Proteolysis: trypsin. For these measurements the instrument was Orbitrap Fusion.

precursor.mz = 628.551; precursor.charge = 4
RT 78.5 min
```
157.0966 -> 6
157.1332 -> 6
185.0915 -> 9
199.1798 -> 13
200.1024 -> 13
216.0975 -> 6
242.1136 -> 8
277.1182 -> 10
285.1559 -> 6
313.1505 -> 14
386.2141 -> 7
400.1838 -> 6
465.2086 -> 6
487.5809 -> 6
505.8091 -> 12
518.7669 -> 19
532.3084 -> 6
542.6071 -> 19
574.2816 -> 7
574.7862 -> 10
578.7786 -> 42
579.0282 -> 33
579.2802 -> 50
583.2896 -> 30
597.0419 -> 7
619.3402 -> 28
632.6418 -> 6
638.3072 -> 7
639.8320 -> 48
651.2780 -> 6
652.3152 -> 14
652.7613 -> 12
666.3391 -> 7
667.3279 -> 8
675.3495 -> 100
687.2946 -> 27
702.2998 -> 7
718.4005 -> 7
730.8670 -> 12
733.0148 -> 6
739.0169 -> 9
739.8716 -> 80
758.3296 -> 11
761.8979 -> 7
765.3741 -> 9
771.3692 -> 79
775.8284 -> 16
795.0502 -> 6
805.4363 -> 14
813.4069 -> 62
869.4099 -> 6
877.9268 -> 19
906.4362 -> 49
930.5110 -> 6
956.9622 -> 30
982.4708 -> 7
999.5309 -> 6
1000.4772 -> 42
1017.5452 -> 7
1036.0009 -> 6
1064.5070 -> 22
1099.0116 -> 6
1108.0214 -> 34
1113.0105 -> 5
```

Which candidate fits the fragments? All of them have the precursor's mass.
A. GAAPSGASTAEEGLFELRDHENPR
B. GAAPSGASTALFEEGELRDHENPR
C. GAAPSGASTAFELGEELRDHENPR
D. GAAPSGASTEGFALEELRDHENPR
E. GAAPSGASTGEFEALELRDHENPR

Selected: E, GAAPSGASTGEFEALELRDHENPR. Matched b and y ions per candidate: 16 for A, 16 for B, 16 for C, 19 for D and 22 for E.

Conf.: 99%
Ions assigned:
- internal-PS-CO, 157.0966
- internal-PS, 185.0915
- b3, 200.1024
- internal-SGA, 216.0975
- internal-PSG, 242.1136
- internal-EF, 277.1182
- internal-APSG, 313.1505
- y3, 386.2141
- internal-PSGAS, 400.1838
- y8++, 518.7669
- y13+++, 542.6071
- y9-H2O++, 574.2816
- y21++++, 578.7786
- y21++++ iso1, 579.0282
- y21++++ iso2, 579.2802
- y9++, 583.2896
- y16+++, 638.3072
- y10++, 639.8320
- y5, 652.3152
- y11-H2O++, 666.3391
- y17+++, 667.3279
- y11++, 675.3495
- y12-H2O++, 730.8670
- y20+++, 739.0169
- y12++, 739.8716
- y21+++, 771.3692
- y22+++, 795.0502
- y13++, 813.4069
- y14-NH3++, 869.4099
- y14++, 877.9268
- y15++, 906.4362
- y16++, 956.9622
- y17++, 1000.4772
- y18++, 1036.0009
- y19++, 1064.5070
- y20-H2O++, 1099.0116
- y20++, 1108.0214